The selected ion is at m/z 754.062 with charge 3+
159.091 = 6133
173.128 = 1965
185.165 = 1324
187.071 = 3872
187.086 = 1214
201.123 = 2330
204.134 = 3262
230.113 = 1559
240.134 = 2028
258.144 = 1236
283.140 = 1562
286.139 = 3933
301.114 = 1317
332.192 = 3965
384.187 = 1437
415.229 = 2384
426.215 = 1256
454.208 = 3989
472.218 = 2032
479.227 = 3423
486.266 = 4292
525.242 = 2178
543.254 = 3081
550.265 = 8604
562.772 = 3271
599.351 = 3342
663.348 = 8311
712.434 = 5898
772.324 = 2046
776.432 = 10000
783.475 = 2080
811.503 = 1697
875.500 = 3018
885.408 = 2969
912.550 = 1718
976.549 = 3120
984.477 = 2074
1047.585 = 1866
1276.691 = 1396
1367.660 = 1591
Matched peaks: y2 +GK 204.134; y4 +GA 332.192; y14 1276.691; b2 +EG 187.071; b3 +V 286.139; b4 +W 472.218; b5 +A 543.254; b8 +GGD 772.324; b9 +I 885.408; b10 +V 984.477; b4-H2O 454.208; b5-H2O 525.242; a3 258.144; internal AGGD 301.114; immonium W 159.091
Proposed peptide: EGVWAGGDIVTGSATVILAMGAGK
Assignment confidence: fairly high
PTMs: none
Formula: C99H162N26O32S
Monoisotopic mass: 2259.1569 Da
Bonds covered: 9 of 23
From protein: Sulfide dehydrogenase subunit alpha (sudA, F4LU48)
Taxon: Tepidanaerobacter acetatoxydans
Measured neutral mass: 2259.164 Da
Residues whose order the peaks leave open: E1-G2, G6-D8, T11-M20, G21-A22, G23-K24

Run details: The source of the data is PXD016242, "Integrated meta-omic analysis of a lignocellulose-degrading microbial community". Sample details: organism: SEM1b microbial consortium (Ruminiclostridium thermocellum, Coprothermobacter proteolyticus, Methanothermobacter thermautotrophicus and others); material: cells from culture; medium: spruce cellulose medium; time: 18 h. Proteins were cut into peptides with trypsin. Instrument = Q Exactive; fragmentation = HCD.